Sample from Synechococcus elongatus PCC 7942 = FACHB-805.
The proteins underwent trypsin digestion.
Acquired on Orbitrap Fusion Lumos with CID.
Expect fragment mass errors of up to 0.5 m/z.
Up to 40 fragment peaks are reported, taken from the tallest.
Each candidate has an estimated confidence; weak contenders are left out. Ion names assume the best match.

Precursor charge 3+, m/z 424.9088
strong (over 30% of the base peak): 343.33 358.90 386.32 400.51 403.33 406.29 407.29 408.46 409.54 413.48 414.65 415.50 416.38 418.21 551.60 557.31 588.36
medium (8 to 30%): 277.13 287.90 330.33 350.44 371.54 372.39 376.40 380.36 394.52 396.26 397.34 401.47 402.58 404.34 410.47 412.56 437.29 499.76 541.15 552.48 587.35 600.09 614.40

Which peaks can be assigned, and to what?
[(330.33, "y6²⁺"), (343.33, "b5²⁺"), (358.90, "y7²⁺"), (403.33, "y3"), (557.31, "b3"), (588.36, "y5"), (614.40, "b4")]

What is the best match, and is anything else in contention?
(tmt)-EVVGAGQDIR
Match confidence: almost certain

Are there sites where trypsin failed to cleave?
Missed sites: 0.

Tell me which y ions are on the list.
y3, y5, y6 and y7.